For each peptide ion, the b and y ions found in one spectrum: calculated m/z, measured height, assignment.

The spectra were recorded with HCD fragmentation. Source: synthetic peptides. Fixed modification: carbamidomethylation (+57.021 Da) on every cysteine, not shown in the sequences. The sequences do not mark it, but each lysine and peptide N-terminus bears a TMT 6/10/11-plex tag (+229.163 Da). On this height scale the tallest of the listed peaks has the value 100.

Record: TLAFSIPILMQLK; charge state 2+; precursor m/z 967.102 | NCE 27
331.218 -> I=11 <b1>
376.276 -> I=16 <y1>
444.302 -> I=15 <b2>
489.360 -> I=9 <y2>
515.339 -> I=27 <b3>
536.344 -> I=2 <y7(2+)>
617.418 -> I=10 <y3>
662.407 -> I=23 <b4>
748.459 -> I=11 <y4>
749.440 -> I=26 <b5>
861.543 -> I=11 <y5>
862.524 -> I=72 <b6>
974.627 -> I=2 <y6>
1071.680 -> I=100 <y7>
1072.660 -> I=36 <b8>
1184.764 -> I=10 <y8>
1185.745 -> I=9 <b9>
1271.796 -> I=16 <y9>
1316.785 -> I=4 <b10>
1418.864 -> I=14 <y10>
1489.901 -> I=10 <y11>
1557.928 -> I=5 <b12>
1602.985 -> I=4 <y12>

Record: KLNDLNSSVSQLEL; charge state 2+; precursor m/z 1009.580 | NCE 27
261.145 -> I=1 <y2>
374.229 -> I=5 <y3>
502.287 -> I=2 <y4>
587.428 -> I=5 <b1>
589.319 -> I=3 <y5>
622.374 -> I=4 <b7(2+)>
665.890 -> I=14 <b8(2+)>
700.512 -> I=2 <b2>
715.424 -> I=30 <b9(2+)>
758.940 -> I=25 <b10(2+)>
822.970 -> I=85 <b11(2+)>
862.452 -> I=1 <y8>
879.512 -> I=85 <b12(2+)>
929.582 -> I=12 <b4>
944.033 -> I=100 <b13(2+)>
1042.666 -> I=4 <b5>
1089.579 -> I=3 <y10>
1156.709 -> I=4 <b6>
1243.741 -> I=3 <b7>
1330.773 -> I=4 <b8>
1429.842 -> I=10 <b9>
1516.874 -> I=4 <b10>

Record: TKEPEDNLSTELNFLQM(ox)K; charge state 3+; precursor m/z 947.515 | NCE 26
326.189 -> I=3 <y3(2+)>
344.742 -> I=4 <b2(2+)>
376.276 -> I=32 <y1>
382.731 -> I=4 <y4(2+)>
409.263 -> I=20 <b3(2+)>
456.265 -> I=6 <y5(2+)>
513.286 -> I=8 <y6(2+)>
522.310 -> I=11 <b5(2+)>
523.311 -> I=33 <y2>
569.828 -> I=4 <y7(2+)>
579.824 -> I=86 <b6(2+)>
634.350 -> I=5 <y8(2+)>
636.845 -> I=23 <b7(2+)>
651.370 -> I=47 <y3>
693.387 -> I=53 <b8(2+)>
728.389 -> I=9 <y10(2+)>
736.904 -> I=31 <b9(2+)>
764.454 -> I=39 <y4>
787.427 -> I=16 <b10(2+)>
817.518 -> I=6 <b3>
851.949 -> I=100 <b11(2+)>
908.491 -> I=75 <b12(2+)>
911.522 -> I=25 <y5>
965.512 -> I=62 <b13(2+)>
1025.565 -> I=44 <y6>
1039.046 -> I=48 <b14(2+)>
1095.588 -> I=25 <b15(2+)>
1138.649 -> I=14 <y7>
1158.641 -> I=5 <b6>
1233.135 -> I=5 <b17(2+)>
1267.692 -> I=6 <y8>
1368.740 -> I=3 <y9>
1455.771 -> I=6 <y10>

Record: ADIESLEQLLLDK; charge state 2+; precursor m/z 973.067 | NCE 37
301.207 -> I=15 <b1>
376.276 -> I=100 <y1>
416.234 -> I=79 <b2>
491.303 -> I=29 <y2>
529.318 -> I=21 <b3>
604.387 -> I=31 <y3>
658.361 -> I=37 <b4>
717.471 -> I=27 <y4>
745.393 -> I=32 <b5>
830.555 -> I=15 <y5>
858.477 -> I=23 <b6>
958.613 -> I=14 <y6>
987.520 -> I=37 <b7>
1087.656 -> I=17 <y7>
1115.578 -> I=43 <b8>
1200.740 -> I=9 <y8>
1228.662 -> I=30 <b9>
1287.772 -> I=15 <y9>
1341.746 -> I=21 <b10>
1416.815 -> I=10 <y10>
1454.830 -> I=7 <b11>
1529.899 -> I=9 <y11>
1569.857 -> I=17 <b12>
1644.926 -> I=4 <y12>